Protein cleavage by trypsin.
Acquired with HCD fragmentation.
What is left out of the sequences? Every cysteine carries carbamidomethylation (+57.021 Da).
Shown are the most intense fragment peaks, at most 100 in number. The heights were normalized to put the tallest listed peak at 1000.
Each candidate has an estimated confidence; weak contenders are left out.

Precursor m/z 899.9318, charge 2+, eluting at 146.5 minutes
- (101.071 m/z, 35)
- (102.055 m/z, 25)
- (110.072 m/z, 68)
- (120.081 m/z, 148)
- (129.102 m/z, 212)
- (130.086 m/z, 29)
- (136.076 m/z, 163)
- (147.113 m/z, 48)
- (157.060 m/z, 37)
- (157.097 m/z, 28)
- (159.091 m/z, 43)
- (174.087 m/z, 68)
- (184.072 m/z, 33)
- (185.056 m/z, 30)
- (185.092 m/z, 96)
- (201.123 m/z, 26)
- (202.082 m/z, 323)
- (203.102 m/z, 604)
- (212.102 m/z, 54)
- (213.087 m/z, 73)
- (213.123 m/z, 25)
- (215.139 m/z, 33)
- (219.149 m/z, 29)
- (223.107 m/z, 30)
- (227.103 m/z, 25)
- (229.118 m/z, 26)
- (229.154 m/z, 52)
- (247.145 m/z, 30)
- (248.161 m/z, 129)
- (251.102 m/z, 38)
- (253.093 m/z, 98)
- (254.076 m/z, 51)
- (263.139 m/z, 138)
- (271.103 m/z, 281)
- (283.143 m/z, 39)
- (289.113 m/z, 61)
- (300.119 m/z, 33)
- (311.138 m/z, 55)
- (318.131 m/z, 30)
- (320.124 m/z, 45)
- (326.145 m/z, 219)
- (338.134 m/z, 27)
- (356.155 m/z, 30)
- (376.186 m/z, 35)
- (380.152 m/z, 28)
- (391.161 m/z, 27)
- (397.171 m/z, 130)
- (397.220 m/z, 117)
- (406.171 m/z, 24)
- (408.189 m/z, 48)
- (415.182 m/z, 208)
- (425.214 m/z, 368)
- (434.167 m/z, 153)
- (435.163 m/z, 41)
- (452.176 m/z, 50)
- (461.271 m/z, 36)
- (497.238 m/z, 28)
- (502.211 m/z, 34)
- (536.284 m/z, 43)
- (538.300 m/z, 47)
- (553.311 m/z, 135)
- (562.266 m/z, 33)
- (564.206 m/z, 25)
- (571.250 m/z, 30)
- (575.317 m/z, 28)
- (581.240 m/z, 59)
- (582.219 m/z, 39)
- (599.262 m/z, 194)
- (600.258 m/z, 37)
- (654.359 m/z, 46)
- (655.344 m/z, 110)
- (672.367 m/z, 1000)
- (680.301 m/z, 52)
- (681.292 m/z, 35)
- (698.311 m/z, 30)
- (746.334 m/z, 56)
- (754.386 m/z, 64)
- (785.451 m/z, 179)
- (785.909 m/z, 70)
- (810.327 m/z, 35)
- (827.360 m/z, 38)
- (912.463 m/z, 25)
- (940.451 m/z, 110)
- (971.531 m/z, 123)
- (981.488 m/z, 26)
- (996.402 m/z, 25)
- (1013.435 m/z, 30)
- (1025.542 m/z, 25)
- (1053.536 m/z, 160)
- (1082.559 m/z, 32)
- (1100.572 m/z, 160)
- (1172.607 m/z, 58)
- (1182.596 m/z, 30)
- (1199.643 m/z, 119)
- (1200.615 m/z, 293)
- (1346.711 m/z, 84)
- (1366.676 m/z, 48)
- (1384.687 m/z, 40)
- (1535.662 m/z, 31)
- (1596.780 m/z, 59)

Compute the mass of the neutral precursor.
1797.849 Da, which is the difference m/z − 1.00728 multiplied by 2.

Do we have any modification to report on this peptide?
No, none.

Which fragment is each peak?
203.102 → y2 +PS
318.131 → y3 +D
415.182 → y4 +P
502.211 → y5 +S
599.262 → y6 +P
746.334 → y7 +F
754.386 → b6
940.451 → b8 +GE
1053.536 → b9 +L
1200.615 → b10 +F
1384.687 → b12 +PS
1596.780 → b14 +PD
185.092 → y2-H2O
300.119 → y3-H2O
397.171 → y4-H2O
1182.596 → b10-H2O
1366.676 → b12-H2O
912.463 → a8
1025.542 → a9
1172.607 → a10
101.071 → imm. Q
102.055 → imm. E
110.072 → imm. H
120.081 → imm. F

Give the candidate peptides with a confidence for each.
FLLDHQGELFPSPDPS (confidence 99%)

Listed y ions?
y2, y3, y4, y5, y6 and y7.

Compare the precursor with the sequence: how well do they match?
Calc. m/z 899.9360, error -4.6 ppm.

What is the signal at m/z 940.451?
You are looking at b8 at m/z 940.451, which corresponds to the first 8 residues (FLLDHQGE), charge 1+.

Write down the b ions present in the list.
b6, b8, b9, b10, b12 and b14.